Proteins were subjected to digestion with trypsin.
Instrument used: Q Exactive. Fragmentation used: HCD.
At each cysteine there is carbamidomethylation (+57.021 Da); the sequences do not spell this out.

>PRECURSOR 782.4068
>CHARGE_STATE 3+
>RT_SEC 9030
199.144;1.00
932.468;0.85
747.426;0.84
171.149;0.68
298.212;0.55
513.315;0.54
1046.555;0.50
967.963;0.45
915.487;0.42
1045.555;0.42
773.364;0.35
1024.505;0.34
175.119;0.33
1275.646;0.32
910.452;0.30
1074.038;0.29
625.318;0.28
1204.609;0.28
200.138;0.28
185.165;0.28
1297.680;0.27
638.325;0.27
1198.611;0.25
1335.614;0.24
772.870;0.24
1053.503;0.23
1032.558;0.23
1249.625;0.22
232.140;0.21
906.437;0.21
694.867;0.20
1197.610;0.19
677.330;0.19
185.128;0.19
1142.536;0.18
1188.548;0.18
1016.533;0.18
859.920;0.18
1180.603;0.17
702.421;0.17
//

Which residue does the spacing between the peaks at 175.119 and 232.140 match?
The match is glycine (G): gap 57.021, residue mass 57.021.

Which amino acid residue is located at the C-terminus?
R, that is, arginine.

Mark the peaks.
175.12 [y1+ +R] | 232.14 [y2+ +G] | 513.32 [y5+ +PAI] | 747.43 [y7+ +PH] | 1032.56 [y10+ +GDI] | 1204.61 [y12+ +GD] | 1275.65 [y13+ +A] | 638.33 [y13++] | 694.87 [y14++ +I] | 859.92 [y17++ +SNE] | 910.45 [y18++ +T] | 967.96 [y19++ +D] | 1024.51 [y20++ +I] | 1074.04 [y21++ +V] | 199.14 [b2+ +VV] | 298.21 [b3+ +V] | 171.15 [a2+] | 185.13 [IA internal]

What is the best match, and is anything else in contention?
VVVIDTSNEIAGDGDIPHPAIGR
Est. probability: 99%

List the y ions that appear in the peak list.
y1, y2, y5, y7, y10, y12, y13, y14, y17, y18, y19, y20 and y21.

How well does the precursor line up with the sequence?
-1.6 ppm, based on a calculated m/z of 782.4080.

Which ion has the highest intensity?
The peak at m/z 199.144 is the ion b2+, which here means the first 2 residues (VV), charge 1+.

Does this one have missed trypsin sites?
No site was missed.